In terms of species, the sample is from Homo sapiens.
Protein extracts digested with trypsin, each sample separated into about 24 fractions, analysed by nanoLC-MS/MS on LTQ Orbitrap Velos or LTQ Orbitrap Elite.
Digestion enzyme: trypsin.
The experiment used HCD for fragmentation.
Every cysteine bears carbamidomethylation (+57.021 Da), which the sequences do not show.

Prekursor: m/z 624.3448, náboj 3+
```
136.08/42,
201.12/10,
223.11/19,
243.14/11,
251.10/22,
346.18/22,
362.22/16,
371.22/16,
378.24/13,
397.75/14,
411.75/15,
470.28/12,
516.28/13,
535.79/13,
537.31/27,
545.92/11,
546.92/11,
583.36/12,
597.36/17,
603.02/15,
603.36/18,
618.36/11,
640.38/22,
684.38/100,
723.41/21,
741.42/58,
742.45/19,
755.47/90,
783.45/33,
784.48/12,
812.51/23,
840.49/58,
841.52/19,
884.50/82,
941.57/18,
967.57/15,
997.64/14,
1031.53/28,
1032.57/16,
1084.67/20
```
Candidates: {"RALELGTVM[+15.9949]TVFSFRK": 0.99}
PTMs: oxidation on M9 | Chemical formula: C84H139N23O23S | Monoisotopic mass: 1870.0135 Da | Mass error: -0.5 ppm | Bond coverage: 9 of 15 | Organism: Homo sapiens | Observed mass: 1870.013 Da
Fragment ions:
int. TV	201.12
int. LE	243.14
b7-18^2	362.22
b7^2	371.22
b8-18^2	411.75
b4	470.28
y8^2	516.28
b10-18^2	535.79
y4	537.31
b5	583.36
b6	640.38
y5	684.38
b7-18	723.41
b7	741.42
y6	783.45
b8	840.49
y7	884.50
y8	1031.53